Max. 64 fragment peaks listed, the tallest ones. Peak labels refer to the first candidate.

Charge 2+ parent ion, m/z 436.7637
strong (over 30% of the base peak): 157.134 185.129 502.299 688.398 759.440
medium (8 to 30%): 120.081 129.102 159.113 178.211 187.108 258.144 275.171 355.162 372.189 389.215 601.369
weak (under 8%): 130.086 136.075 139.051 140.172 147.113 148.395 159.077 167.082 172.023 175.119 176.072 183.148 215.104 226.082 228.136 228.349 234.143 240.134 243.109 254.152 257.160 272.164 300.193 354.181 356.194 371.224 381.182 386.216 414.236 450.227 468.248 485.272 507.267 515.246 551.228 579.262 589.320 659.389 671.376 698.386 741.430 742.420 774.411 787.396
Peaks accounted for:
* 147.11 = y1 +K
* 275.17 = y2 +Q
* 389.22 = y3 +N
* 502.30 = y4 +L
* 601.37 = y5 +V
* 688.40 = y6 +S
* 759.44 = y7 +A
* 185.13 = b2 +LA
* 272.16 = b3 +S
* 371.22 = b4 +V
* 129.10 = y1-H2O
* 130.09 = y1-NH3
* 257.16 = y2-H2O
* 258.14 = y2-NH3
* 372.19 = y3-NH3
* 485.27 = y4-NH3
* 671.38 = y6-NH3
* 741.43 = y7-H2O
* 742.42 = y7-NH3
* 254.15 = b3-H2O
* 157.13 = a2
* 159.08 = internal AS
* 159.11 = internal SV-CO
* 187.11 = internal SV
* 228.14 = internal LN
* 243.11 = internal NQ
* 300.19 = internal SVL
* 356.19 = internal LNQ
* 414.24 = internal SVLN
Call: LASVLNQK, probability 0.99
PTMs: none
Cleavages seen: 7 of 7
Protein: NF-kappa-B inhibitor cactus-like (LOC113497565, A0A7E5VXW1)
Position in protein: 211-218
Observed mass: 871.513 Da
Residues the ladder does not order: none

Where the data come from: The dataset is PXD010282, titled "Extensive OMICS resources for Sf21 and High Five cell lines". The study's record names Spodoptera frugiperda and Trichoplusia ni. Sample conditions: strain: High Five; material: cells; extract: tryptic peptides, high pH reversed-phase prefractionated; method: MaxQuant Andromeda peak list, HCD FTMS. Digested with trypsin. Where isotope peaks gave a fragment's charge, it was converted to its singly charged m/z.